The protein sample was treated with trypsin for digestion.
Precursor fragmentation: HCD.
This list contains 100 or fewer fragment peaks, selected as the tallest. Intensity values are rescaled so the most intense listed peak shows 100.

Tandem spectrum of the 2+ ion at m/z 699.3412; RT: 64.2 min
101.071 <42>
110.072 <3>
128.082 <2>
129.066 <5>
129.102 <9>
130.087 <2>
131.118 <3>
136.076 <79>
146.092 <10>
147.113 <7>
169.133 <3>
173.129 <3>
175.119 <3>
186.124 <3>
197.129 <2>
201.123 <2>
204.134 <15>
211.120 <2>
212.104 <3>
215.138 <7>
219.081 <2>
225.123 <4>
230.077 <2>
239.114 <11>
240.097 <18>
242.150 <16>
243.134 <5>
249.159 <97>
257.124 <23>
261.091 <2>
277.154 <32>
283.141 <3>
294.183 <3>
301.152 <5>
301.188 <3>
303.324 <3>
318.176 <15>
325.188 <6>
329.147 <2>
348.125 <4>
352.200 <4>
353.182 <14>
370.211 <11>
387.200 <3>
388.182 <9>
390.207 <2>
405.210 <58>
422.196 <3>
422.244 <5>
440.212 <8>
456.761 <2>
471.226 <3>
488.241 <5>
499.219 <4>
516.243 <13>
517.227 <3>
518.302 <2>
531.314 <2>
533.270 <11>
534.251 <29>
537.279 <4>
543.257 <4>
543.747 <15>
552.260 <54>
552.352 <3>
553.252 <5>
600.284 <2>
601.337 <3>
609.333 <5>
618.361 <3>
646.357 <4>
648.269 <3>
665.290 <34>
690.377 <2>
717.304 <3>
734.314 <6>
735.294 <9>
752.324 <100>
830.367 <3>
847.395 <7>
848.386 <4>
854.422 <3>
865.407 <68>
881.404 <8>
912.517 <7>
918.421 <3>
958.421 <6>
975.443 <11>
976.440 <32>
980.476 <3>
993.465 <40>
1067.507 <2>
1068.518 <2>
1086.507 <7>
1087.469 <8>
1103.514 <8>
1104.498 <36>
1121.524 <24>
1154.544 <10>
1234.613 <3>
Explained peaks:
101.07,Q immonium
129.10,y1-H2O
130.09,y1-NH3
136.08,Y immonium
147.11,y1
173.13,int. LS-CO
186.12,y2-H2O
201.12,int. LS
204.13,y2
219.08,int. SM
242.15,int. LQ
249.16,a2
257.12,int. QQ
261.09,int. ME
277.15,b2
301.15,y3-NH3
318.18,y3
348.13,int. SME
387.20,b3-H2O
388.18,b3-NH3
405.21,b3
516.24,b4-NH3
517.23,y5-NH3
533.27,b4
534.25,y5
552.26,y10-H2O^2
618.36,a5
646.36,b5
648.27,y6-NH3
665.29,y6
734.31,y7-H2O
735.29,y7-NH3
752.32,y7
847.40,b7-NH3
848.39,y8-NH3
865.41,y8
976.44,b8-NH3
993.47,b8
1103.51,y10-H2O
1104.50,y10-NH3
1121.52,y10
1234.61,y11
Call: YLQQLSMESNGK, probability 99%
Modifications: none; Precursor mass error: +1.6 ppm; Matched intensity: 76%; Bonds covered: 11 of 11; Taxon: Candida albicans; Neutral mass: 1396.668 Da; Termini: one end was not made by the enzyme; Residues the ladder does not order: none